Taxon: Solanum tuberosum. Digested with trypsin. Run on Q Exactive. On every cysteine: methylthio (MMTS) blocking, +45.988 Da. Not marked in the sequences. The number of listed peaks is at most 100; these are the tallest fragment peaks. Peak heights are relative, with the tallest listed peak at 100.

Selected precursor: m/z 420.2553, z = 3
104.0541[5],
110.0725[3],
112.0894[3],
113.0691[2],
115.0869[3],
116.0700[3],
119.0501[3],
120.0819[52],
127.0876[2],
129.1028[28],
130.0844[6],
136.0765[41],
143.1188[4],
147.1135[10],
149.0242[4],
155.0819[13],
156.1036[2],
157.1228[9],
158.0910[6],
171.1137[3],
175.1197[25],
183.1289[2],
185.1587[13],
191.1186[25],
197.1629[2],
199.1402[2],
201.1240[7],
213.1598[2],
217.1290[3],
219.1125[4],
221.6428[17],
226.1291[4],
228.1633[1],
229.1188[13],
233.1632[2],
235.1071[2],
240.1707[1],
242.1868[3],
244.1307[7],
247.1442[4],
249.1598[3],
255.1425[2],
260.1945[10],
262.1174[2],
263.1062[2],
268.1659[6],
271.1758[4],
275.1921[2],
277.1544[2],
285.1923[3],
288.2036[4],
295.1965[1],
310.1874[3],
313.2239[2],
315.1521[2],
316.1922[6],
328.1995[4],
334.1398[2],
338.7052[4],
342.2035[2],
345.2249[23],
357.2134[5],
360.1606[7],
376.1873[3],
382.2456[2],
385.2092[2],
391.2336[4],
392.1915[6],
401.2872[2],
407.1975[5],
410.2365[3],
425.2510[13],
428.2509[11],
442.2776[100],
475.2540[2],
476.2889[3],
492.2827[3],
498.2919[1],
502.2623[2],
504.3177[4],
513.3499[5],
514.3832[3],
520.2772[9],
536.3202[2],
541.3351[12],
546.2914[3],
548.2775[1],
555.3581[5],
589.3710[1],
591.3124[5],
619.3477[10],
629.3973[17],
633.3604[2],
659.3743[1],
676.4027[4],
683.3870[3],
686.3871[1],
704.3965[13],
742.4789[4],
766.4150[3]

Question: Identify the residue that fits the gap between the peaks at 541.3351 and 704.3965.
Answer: The two peaks differ by 163.0614; this matches tyrosine (Y), residue mass 163.0633.

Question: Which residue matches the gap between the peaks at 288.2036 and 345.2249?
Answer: The separation is 57.0213, consistent with glycine (G) at residue mass 57.0215.

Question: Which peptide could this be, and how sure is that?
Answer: ALKDIYLPGLR 99%

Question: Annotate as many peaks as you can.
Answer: {"127.0876": "PG-CO internal", "136.0765": "immonium Y", "143.1188": "GL-CO internal", "155.0819": "PG internal", "158.0910": "y_1-NH3", "171.1137": "GL internal", "175.1197": "y_1", "201.1240": "DI-CO internal", "221.6428": "y_4²⁺", "229.1188": "DI internal", "242.1868": "LK internal", "244.1307": "KD internal", "249.1598": "IY-CO internal", "268.1659": "LPG internal", "277.1544": "IY internal", "288.2036": "y_2", "313.2239": "b_3", "328.1995": "y_3-NH3", "345.2249": "y_3", "357.2134": "LKD internal", "410.2365": "b_4-H2O", "425.2510": "y_4-NH3", "428.2509": "b_4", "442.2776": "y_4", "520.2772": "KDIY internal", "541.3351": "b_5", "555.3581": "y_5", "676.4027": "a_6", "686.3871": "b_6-H2O", "704.3965": "b_6"}

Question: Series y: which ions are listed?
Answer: y1, y2, y3, y4 and y5.

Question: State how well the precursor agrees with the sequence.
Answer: Computed m/z 420.2554, giving -0.3 ppm error.

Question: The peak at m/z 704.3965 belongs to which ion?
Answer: m/z 704.3965 represents b_6, namely the first 6 residues (ALKDIY), charge 1+.

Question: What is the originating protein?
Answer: Adenylyl cyclase-associated protein (KY290_005363, A0ABQ7WFC6), residues 186 to 196.